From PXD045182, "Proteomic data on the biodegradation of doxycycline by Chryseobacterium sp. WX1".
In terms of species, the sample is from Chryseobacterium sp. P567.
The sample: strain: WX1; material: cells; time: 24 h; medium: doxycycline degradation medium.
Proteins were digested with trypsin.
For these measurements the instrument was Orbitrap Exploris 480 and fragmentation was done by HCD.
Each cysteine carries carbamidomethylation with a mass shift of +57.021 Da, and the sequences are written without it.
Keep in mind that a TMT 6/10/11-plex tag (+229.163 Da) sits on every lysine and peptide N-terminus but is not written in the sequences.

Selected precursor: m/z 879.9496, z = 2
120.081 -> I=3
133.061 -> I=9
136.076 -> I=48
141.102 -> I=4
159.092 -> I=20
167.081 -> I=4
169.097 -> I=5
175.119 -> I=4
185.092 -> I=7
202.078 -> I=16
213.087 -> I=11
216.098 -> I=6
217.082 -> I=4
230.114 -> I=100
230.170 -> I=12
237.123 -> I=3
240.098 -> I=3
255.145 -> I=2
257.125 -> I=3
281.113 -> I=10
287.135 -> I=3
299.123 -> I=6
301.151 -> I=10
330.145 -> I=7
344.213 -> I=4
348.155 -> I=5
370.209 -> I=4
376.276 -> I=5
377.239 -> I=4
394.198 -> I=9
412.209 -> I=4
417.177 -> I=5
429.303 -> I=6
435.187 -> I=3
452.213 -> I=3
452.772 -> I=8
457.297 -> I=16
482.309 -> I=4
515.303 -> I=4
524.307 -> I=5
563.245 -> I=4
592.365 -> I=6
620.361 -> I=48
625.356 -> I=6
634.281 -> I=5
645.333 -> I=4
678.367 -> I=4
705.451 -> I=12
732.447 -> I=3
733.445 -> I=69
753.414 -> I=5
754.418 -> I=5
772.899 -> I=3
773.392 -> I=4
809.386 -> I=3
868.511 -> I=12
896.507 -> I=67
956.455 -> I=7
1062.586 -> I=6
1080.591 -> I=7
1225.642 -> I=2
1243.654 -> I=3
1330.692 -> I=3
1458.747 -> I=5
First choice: GGIYIYPSYSQAPN
Assignment confidence: 99%
Other contenders: none close
Elemental formula: C79[13C]4H120N17[15N]O24
Theoretical neutral mass: 1757.8827 Da
Mass error: +1.1 ppm
Share of listed intensity explained: 75%
Bond coverage: 11 of 13
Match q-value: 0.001
Neutral mass: 1757.885 Da
Termini: one end was not made by the enzyme
Peak labels: 230.114 (y2+); 733.445 (b5+); 896.507 (b6+); 136.076 (imm(Y)); 620.361 (b4+); 457.297 (b3+); 705.451 (a5+); 868.511 (a6+); 230.170 (whole tag); 213.087 (y2-NH3+); 301.151 (y3+); 133.061 (y1+); 185.092 (int. PS); 1080.591 (b8+); 330.145 (int. YPS-H2O); 429.303 (a3+); 216.098 (int. SQ); 592.365 (a4+); 1062.586 (b8-H2O+); 169.097 (int. AP); 348.155 (int. YPS); 1458.747 (b11+); 634.281 (int. PSYSQA); 167.081 (int. PS-H2O); 141.102 (int. AP-CO); 563.245 (int. PSYSQ); 344.213 (b2+); 1330.692 (b10+); 435.187 (int. PSYS); 287.135 (int. SQA); 1243.654 (b9+); 1225.642 (b9-H2O+)